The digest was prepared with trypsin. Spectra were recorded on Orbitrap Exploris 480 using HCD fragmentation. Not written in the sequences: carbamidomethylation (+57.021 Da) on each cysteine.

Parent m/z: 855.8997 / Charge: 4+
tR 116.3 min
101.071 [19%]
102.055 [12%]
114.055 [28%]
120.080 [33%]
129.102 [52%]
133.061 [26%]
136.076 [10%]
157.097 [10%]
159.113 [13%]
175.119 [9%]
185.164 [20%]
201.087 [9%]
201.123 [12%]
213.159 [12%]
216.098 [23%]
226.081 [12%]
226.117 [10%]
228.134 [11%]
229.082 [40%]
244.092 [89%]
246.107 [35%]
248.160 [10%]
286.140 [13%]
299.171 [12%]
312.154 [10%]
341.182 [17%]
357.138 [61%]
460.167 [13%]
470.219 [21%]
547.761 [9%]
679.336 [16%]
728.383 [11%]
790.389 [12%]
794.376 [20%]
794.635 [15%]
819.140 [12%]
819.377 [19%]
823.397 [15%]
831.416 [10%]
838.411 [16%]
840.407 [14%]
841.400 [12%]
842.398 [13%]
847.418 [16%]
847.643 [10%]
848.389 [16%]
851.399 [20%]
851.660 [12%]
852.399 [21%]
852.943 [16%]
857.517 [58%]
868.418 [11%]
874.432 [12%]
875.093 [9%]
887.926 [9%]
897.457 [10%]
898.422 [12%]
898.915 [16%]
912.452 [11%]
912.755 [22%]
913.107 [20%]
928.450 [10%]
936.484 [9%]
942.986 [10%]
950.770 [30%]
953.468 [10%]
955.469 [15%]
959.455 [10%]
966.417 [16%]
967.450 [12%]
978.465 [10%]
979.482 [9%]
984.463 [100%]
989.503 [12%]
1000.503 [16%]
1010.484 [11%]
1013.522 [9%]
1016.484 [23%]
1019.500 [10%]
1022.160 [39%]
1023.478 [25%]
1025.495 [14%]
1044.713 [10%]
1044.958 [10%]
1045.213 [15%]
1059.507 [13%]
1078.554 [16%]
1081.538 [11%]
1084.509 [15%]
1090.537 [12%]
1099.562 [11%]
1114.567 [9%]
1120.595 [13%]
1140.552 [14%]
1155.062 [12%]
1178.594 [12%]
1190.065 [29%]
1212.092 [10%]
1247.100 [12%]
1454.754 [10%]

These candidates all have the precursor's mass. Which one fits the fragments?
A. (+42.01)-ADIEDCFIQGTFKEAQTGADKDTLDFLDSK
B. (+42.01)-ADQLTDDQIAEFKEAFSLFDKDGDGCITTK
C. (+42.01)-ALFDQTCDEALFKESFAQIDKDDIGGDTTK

Candidate B: (+42.01)-ADQLTDDQIAEFKEAFSLFDKDGDGCITTK.

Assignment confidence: 99%
Labelled peaks:
ion	m/z
y2	248.160
y6	679.336
y7	794.376
y8	851.399
y9	966.417
y10^2+	547.761
y15^2+	852.399
y16^2+	887.926
y18^2+	1016.484
y21^2+	1190.065
y22^3+	831.416
y25^3+	950.770
y26^3+	984.463
y27^3+	1022.160
b1	114.055
b2	229.082
b3	357.138
b4	470.219
y1-H2O	129.102
b17-H2O^2+	967.450
a2	201.087
p-NH3^4+	851.660
int(TDDQ)	460.167
imm Q	101.071
imm E	102.055
imm F	120.080